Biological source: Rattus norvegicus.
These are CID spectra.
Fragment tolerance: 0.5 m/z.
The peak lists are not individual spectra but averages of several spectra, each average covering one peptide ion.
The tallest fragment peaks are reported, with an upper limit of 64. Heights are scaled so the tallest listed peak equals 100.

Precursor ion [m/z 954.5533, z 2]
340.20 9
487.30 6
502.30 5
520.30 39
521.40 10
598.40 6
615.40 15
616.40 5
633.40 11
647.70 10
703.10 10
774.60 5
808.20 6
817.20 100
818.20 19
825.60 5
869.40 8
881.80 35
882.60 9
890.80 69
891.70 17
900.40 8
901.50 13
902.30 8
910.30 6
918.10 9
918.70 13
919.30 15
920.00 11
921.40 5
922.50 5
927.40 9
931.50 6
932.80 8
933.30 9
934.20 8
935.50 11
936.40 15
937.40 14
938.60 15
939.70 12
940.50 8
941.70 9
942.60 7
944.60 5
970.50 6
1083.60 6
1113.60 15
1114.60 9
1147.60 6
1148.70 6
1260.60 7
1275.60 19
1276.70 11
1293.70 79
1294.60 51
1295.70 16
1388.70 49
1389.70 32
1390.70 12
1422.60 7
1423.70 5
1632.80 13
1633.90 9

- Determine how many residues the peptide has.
  It contains 16 residues.

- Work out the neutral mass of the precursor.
  Subtract 1.00728 from the m/z and multiply the result by 2: 1907.092 Da.

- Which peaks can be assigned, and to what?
  520.30 y4; 633.40 y5; 869.40 y7; 970.50 y8; 1083.60 y9; 1293.70 y11; 647.70 y11 2+; 1422.60 y12; 890.80 y15 2+; 615.40 b5; 825.60 b7; 938.60 b8; 1275.60 b11; 1388.70 b12; 502.30 y4-H2O; 598.40 b5-NH3; 921.40 b8-NH3; 817.20 y14 2+ or b14 2+; 881.80 b15 2+ or y15-H2O 2+; 1632.80 y14 or b14; 521.40 y4 iso1; 1276.70 b11 iso1; 1294.60 y11 iso1; 1389.70 b12 iso1; 1423.70 y12 iso1

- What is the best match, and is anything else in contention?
  KFPLEPLITHVLPFEK (99%)

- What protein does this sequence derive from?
  Alcohol dehydrogenase 1 (Adh1, P06757), residues 341 to 356.